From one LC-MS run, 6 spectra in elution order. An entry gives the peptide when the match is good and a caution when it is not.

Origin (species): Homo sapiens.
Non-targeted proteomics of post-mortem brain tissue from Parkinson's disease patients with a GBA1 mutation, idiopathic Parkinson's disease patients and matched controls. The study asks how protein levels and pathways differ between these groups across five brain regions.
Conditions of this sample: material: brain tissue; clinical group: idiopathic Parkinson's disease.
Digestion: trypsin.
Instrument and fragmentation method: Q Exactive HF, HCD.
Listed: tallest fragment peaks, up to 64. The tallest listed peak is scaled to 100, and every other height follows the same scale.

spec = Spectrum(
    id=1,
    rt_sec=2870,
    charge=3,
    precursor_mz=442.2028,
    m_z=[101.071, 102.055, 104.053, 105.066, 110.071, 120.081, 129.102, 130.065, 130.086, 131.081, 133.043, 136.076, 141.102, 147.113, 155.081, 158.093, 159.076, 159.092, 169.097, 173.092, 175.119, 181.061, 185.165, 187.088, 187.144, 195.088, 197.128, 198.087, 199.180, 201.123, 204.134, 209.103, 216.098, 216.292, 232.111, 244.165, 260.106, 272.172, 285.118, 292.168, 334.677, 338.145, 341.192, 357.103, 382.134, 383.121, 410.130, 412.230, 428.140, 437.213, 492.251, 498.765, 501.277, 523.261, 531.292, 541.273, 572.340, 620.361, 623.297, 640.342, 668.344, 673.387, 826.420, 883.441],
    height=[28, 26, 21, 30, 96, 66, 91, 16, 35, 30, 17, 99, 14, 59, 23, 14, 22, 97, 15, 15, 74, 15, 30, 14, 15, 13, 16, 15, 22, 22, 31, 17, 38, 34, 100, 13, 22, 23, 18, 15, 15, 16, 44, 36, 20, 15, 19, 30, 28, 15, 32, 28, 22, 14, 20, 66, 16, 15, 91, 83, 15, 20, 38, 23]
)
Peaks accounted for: 147.11 -> y1 | 204.13 -> y2 | 341.19 -> y3 | 412.23 -> y4 | 541.27 -> y5 | 640.34 -> y6 | 826.42 -> y7 | 159.08 -> b2 | 428.14 -> b5 | 129.10 -> y1-H2O | 130.09 -> y1-NH3 | 523.26 -> y5-H2O | 410.13 -> b5-H2O | 131.08 -> a2 | 338.15 -> EAH internal | 357.10 -> SN[Ammonia-loss]GD internal | 437.21 -> VEAH internal | 102.06 -> Imm-E | 110.07 -> Imm-H | 159.09 -> Imm-W
Proposed sequence: ASN[Ammonia-loss]GDAWVEAHGK
Estimated probability: 0.70
Other candidates: another sequence or form (0.30)

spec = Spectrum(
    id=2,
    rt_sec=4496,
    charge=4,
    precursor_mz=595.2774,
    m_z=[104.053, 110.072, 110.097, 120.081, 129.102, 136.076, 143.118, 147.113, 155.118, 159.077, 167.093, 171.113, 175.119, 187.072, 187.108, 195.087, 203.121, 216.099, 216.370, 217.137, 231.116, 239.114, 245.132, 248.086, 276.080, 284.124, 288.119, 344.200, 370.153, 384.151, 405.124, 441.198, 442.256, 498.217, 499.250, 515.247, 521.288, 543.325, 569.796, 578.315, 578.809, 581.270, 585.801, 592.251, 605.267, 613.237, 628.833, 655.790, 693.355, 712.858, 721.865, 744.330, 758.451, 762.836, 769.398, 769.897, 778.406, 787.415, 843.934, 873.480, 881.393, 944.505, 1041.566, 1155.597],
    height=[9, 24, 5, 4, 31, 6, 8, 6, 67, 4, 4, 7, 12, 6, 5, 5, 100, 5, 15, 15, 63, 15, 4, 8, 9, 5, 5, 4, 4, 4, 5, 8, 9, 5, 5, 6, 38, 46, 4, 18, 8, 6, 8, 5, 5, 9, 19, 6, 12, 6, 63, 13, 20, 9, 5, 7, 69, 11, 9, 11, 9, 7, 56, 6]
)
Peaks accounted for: 175.12 -> y1 | 581.27 -> y4 | 744.33 -> y5 | 881.39 -> y6 | 441.20 -> y6 2+ | 605.27 -> y9 2+ | 655.79 -> y10 2+ | 762.84 -> y12 2+ | 239.11 -> b2 | 370.15 -> b3 | 498.22 -> b4 | 613.24 -> b5 | 104.05 -> Imm-M | 110.07 -> Imm-H | 136.08 -> Imm-Y
Proposed sequence: THMQDLKDVTNN[Deamidated]VHYENYR
Estimated probability: 0.50
Other candidates: THMQDLKDVTN[Deamidated]NVHYENYR (0.40)

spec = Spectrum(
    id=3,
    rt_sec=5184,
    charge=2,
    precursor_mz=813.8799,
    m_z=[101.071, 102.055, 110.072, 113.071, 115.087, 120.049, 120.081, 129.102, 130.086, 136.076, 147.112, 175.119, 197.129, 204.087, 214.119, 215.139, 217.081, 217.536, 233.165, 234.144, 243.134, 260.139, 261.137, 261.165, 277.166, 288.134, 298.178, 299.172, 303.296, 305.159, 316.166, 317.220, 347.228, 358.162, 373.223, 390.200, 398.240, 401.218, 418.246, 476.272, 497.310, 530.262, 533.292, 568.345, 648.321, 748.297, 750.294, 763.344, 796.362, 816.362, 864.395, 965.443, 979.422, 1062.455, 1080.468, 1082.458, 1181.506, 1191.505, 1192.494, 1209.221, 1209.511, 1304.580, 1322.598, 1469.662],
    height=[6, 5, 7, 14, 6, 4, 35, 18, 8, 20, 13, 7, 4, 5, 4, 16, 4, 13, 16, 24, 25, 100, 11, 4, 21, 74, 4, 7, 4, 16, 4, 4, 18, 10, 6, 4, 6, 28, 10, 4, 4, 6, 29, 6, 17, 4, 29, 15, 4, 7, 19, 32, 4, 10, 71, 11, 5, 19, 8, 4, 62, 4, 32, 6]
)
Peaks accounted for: 147.11 -> y1 | 234.14 -> y2 | 347.23 -> y3 | 476.27 -> y4 | 533.29 -> y5 | 648.32 -> y6 | 763.34 -> y7 | 965.44 -> y9 | 1080.47 -> y10 | 1209.51 -> y11 | 1322.60 -> y12 | 1469.66 -> y13 | 305.16 -> b2 | 418.25 -> b3 | 864.40 -> b7 | 979.42 -> b8 | 129.10 -> y1-H2O | 130.09 -> y1-NH3 | 1062.46 -> y10-H2O | 1191.51 -> y11-H2O | 1192.49 -> y11-NH3 | 1304.58 -> y12-H2O | 288.13 -> b2-NH3 | 401.22 -> b3-NH3 | 530.26 -> b4-NH3 | 277.17 -> a2 | 215.14 -> LE-CO internal | 217.08 -> DT internal | 243.13 -> LE internal | 358.16 -> LED internal | 390.20 -> FLE internal | 102.06 -> Imm-E | 120.08 -> Imm-F
Proposed sequence: R[Deamidated]FLEDTTDDGELSK
Estimated probability: 0.90
Other candidates: none in contention
Modifications: citrullination on R1

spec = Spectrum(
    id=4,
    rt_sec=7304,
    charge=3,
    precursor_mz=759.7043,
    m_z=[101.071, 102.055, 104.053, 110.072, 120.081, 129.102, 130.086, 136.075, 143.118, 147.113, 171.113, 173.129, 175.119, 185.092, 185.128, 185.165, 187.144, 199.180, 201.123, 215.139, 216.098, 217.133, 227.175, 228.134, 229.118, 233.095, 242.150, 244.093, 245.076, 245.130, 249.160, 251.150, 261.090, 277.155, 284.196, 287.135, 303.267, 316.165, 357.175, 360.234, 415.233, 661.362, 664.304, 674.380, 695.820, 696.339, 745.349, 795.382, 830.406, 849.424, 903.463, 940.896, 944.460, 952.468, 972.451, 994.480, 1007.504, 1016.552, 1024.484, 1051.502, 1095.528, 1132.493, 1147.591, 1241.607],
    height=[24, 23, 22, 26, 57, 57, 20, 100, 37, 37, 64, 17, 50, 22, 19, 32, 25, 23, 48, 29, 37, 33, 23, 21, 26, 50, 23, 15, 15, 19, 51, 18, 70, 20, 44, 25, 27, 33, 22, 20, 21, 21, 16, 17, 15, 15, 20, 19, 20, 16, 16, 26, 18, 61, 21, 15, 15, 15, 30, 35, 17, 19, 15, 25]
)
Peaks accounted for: 175.12 -> y1 | 360.23 -> y3 | 695.82 -> y12 2+ | 745.35 -> y13 2+ | 830.41 -> y15 2+ | 952.47 -> y17 2+ | 261.09 -> b2 | 102.06 -> a1 | 233.10 -> a2 | 316.17 -> PFA internal | 415.23 -> PFAV internal | 101.07 -> Imm-Q | 104.05 -> Imm-M | 110.07 -> Imm-H | 120.08 -> Imm-F | 136.08 -> Imm-Y
Proposed sequence: EMIPFAVVGSDHEYQVN[Deamidated]GKR
Estimated probability: 0.85
Other candidates: another sequence or form (0.15)
Modifications: deamidation on N17

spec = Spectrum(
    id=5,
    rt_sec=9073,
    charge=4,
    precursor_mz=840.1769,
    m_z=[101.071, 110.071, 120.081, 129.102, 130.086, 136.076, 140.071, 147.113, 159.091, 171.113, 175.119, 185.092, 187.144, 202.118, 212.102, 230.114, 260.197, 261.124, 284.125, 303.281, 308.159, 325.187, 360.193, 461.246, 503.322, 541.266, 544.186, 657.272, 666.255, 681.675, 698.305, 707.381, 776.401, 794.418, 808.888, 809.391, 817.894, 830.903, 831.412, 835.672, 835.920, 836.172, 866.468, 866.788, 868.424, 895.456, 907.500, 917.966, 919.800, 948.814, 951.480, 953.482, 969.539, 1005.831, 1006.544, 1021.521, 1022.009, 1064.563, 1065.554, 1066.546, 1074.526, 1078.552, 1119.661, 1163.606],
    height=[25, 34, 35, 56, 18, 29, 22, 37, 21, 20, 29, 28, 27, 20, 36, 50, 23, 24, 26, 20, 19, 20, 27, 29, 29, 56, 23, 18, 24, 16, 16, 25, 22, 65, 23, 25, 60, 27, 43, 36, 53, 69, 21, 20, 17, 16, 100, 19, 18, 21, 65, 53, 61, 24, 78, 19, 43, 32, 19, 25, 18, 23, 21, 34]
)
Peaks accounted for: 147.11 -> y1 | 260.20 -> y2 | 503.32 -> y5 | 951.48 -> y9 | 1064.56 -> y10 | 868.42 -> y16 2+ | 917.97 -> y17 2+ | 953.48 -> y18 2+ | 1022.01 -> y19 2+ | 681.68 -> y19 3+ | 1078.55 -> y20 2+ | 1163.61 -> y22 2+ | 866.47 -> y25 3+ | 919.80 -> y26 3+ | 948.81 -> y27 3+ | 1005.83 -> y29 3+ | 230.11 -> b2 | 129.10 -> y1-H2O | 130.09 -> y1-NH3 | 212.10 -> b2-H2O | 325.19 -> b3-H2O | 895.46 -> b18-H2O 2+ | 101.07 -> a1 | 202.12 -> a2 | 835.67 -> parent-H2O 4+ | 835.92 -> parent-NH3 4+ | 171.11 -> IG internal | 110.07 -> Imm-H | 120.08 -> Imm-F | 836.17 -> parent-NH3 4+ M+1
Proposed sequence: QTIGNSC[Carbamidomethyl]GTIGLIHAVANN[Deamidated]QDKLGFEDGSVLK
Estimated probability: 0.45
Other candidates: QTIGNSC[Carbamidomethyl]GTIGLIHAVAN[Deamidated]NQDKLGFEDGSVLK (0.45); QTIGNSC[Carbamidomethyl]GTIGLIHAVANNQ[Deamidated]DKLGFEDGSVLK (0.05)

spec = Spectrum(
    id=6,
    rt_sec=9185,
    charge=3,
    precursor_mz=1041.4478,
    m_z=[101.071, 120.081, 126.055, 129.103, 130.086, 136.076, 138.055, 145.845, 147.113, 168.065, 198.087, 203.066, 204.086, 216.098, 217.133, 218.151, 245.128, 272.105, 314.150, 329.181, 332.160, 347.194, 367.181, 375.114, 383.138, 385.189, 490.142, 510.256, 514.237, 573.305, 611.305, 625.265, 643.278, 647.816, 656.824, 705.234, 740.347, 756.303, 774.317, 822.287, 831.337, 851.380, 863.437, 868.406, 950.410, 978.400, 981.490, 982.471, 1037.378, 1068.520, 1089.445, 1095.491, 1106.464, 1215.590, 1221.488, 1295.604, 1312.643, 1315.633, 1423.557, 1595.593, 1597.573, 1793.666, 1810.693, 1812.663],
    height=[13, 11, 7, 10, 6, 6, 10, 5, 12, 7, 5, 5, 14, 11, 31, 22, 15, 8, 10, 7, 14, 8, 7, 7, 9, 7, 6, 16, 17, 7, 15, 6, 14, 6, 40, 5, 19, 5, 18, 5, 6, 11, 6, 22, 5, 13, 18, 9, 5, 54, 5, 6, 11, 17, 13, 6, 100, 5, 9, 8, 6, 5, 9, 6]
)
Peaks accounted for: 147.11 -> y1 | 218.15 -> y2 | 347.19 -> y3 | 510.26 -> y4 | 611.31 -> y5 | 740.35 -> y6 | 868.41 -> y7 | 981.49 -> y8 | 1068.52 -> y9 | 1215.59 -> y10 | 1312.64 -> y11 | 656.82 -> y11 2+ | 272.11 -> b2 | 385.19 -> b3 | 514.24 -> b4 | 643.28 -> b5 | 774.32 -> b6 | 831.34 -> b7 | 978.40 -> b8 | 1106.46 -> b9 | 1221.49 -> b10 | 1423.56 -> b12 | 1595.59 -> b14 | 1810.69 -> b16 | 129.10 -> y1-H2O | 130.09 -> y1-NH3 | 329.18 -> y3-H2O | 851.38 -> y7-NH3 | 1295.60 -> y11-NH3 | 647.82 -> y11-H2O 2+ | 367.18 -> b3-H2O | 625.27 -> b5-H2O | 756.30 -> b6-H2O | 1089.45 -> b9-NH3 | 1793.67 -> b16-NH3 | 950.41 -> a8 | 198.09 -> SQ-H2O internal | 203.07 -> DS internal | 216.10 -> SQ internal | 217.13 -> PF-CO internal | 245.13 -> PF internal | 314.15 -> PFS-H2O internal | 332.16 -> PFS internal | 375.11 -> DSDG internal | 573.31 -> PFSLQ internal | 101.07 -> Imm-Q | 120.08 -> Imm-F | 136.08 -> Imm-Y
Proposed sequence: C[Pyro-carbamidomethyl]KLEEMGFQDSDGDSQPFSLQETYEAK
Estimated probability: 0.75
Other candidates: another sequence or form (0.25)